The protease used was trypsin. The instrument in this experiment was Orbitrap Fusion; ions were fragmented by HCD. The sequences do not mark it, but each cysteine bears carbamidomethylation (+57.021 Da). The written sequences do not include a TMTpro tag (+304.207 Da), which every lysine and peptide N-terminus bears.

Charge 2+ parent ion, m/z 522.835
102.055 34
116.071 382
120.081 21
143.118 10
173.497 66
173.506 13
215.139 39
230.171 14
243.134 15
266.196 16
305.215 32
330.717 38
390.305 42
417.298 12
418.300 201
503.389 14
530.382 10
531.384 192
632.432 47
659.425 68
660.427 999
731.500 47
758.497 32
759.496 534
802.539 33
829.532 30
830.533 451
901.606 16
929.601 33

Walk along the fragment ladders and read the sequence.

Precursor at m/z 522.835 and 2+, hence neutral mass 1043.655 Da.

b ions, from the N-terminus, starting at a proton (1.007):
b1 418.300: +417.293 = L/I with the terminal +304.21
b2 531.384: +113.084 = L/I
b3 660.427: +129.043 = E
b4 759.496: +99.069 = V
b5 830.533: +71.037 = A
b6 929.601: +99.068 = V
The last b ion falls 97.05 short of MH+ minus water, which corresponds to P

The sequence assigned to this spectrum is LLEVAVP, and its computed mass is 1043.655 Da. These steps cannot tell L from I.

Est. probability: 0.99
Interpreted peaks:
ion	m/z
y1	116.071
y2	215.139
b1	418.300
b2	531.384
b3	660.427
b4	759.496
b5	830.533
b6	929.601
a1	390.305
a2	503.389
a3	632.432
a4	731.500
a5	802.539
a6	901.606
LE internal	243.134
immonium E	102.055
tag ion	305.215